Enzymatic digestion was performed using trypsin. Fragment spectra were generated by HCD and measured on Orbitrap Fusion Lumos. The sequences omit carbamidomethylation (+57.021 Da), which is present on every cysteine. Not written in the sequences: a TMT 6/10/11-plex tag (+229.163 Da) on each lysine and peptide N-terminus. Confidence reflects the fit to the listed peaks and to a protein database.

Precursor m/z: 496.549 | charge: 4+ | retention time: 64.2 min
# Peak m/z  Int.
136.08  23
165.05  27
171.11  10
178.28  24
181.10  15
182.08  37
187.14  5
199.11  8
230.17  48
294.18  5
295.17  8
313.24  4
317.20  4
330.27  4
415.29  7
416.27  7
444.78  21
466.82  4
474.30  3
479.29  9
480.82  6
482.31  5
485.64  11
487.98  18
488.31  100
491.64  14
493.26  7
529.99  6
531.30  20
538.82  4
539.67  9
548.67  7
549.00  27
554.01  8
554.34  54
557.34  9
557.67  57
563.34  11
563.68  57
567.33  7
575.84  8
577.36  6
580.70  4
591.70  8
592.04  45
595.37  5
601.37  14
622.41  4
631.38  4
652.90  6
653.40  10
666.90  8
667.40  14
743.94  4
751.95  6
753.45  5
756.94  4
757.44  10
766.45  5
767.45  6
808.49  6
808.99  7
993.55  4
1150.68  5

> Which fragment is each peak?
imm(Y) = 136.08 | y1 = 182.08 | whole tag = 230.17 | y2 = 295.17 | b1 = 317.20 | b2 = 416.27 | b4++ = 444.78 | b5-H2O++ = 479.29 | y4 = 493.26 | b9+++ = 529.99 | b3 = 531.30 | b6++ = 538.82 | b10+++ = 563.68 | b7++ = 567.33 | b11+++ = 601.37

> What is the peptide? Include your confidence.
SVDKSTGKPTLY
Confidence in the match: confident, 99%

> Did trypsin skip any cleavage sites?
1, after K4.

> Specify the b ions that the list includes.
b1, b2, b3, b4, b6, b7, b9, b10 and b11.